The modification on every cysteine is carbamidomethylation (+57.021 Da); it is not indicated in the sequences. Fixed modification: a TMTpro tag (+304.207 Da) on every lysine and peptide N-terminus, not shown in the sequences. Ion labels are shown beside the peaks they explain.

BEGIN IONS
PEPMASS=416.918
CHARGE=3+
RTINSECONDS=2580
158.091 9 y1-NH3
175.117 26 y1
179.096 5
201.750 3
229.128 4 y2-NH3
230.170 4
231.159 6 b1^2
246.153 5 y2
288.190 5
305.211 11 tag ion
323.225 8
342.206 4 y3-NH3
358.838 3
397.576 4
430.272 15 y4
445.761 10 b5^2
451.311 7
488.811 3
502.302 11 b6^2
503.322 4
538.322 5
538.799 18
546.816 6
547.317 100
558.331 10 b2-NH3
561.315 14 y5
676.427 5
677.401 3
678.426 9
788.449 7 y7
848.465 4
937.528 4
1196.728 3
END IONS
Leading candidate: RNLMALAR 99%
Theoretical neutral mass: 1247.7457 Da; Backbone bonds with an ion: 6 of 7; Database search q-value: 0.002

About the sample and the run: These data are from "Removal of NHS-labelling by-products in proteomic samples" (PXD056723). Organisms in this study: Homo sapiens and Bos taurus. Recorded for this sample: strain: Expi293; material: cell line tryptic peptides; treatment: Tris quench. Digestion of the proteins employed trypsin. Instrument: Orbitrap Ascend (fragmentation by HCD).